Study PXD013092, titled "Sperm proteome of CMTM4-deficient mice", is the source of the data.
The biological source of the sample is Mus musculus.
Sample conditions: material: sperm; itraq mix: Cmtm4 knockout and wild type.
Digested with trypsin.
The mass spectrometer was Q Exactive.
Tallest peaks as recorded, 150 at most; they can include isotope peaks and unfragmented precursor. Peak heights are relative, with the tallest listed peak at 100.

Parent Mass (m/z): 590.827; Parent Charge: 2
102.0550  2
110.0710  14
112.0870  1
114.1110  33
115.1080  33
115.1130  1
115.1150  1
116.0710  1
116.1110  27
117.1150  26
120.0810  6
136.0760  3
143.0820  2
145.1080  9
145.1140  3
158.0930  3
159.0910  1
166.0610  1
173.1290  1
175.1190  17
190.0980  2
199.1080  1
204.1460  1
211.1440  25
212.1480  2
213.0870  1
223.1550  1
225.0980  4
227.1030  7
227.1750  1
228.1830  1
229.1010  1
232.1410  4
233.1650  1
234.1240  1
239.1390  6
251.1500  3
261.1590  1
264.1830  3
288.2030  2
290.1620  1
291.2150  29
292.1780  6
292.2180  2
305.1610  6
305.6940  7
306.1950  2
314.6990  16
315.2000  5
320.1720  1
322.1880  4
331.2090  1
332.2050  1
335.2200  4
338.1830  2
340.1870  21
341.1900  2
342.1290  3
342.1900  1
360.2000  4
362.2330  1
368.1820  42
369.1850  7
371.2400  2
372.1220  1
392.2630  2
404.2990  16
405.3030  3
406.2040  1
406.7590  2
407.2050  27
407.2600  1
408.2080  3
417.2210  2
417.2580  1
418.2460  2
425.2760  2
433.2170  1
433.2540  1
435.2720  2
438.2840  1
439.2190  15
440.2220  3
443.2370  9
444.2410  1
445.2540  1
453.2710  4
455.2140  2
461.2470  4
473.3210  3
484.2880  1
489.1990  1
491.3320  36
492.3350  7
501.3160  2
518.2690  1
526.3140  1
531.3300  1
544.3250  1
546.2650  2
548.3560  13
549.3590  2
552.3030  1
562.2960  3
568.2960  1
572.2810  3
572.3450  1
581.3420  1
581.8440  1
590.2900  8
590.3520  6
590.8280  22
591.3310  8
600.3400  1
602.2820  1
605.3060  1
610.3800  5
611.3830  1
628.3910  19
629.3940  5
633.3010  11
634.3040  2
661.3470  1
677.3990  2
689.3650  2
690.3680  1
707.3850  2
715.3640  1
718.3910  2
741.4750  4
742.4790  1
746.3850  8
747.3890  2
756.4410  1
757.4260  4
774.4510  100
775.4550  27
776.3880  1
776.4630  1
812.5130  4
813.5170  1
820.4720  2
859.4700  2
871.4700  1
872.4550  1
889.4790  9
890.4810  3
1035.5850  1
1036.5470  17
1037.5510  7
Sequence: (itraq4)-FDPELLFR
P(correct): 0.99
Modifications: an iTRAQ 4-plex tag on the N-terminus
Monoisotopic mass: 1179.6410 Da
Intensity explained: 52%
Organism: Mus musculus
Matched peaks:
y6	774.4510
reporter	115.1080
reporter	114.1110
b2	407.2050
y6 isotope	775.4550
reporter	116.1110
reporter	117.1150
p(2+)	590.8280
PEL internal	340.1870
y1	175.1190
y4	548.3560
b4	633.3010
tag ion	145.1080
y7	889.4790
p(2+) isotope	591.3310
b5	746.3850
Imm-F	120.0810
b1	292.1780
y2-17	305.1610
y2	322.1880
y6-17	757.4260
PELL internal	453.2710
y1-17	158.0930
b2 isotope	408.2080
a1	264.1830
DPE internal	342.1290
y7 isotope	890.4810
PEL internal isotope	341.1900
y3-17	418.2460
y3	435.2720
b6	859.4700
y5	677.3990
y4 isotope	549.3590
DPEL internal	455.2140
b4 isotope	634.3040
a5	718.3910
Imm-E	102.0550
b5 isotope	747.3890
y6-18	756.4410
y7-17	872.4550
a4	605.3060
y4-17	531.3300
y7-18	871.4700
PELLF internal	600.3400
reporter	115.1130
reporter	115.1150
PEL internal 2nd isotope	342.1900
y6 2nd isotope	776.4630
y3-18	417.2580
Imm-R-17	112.0870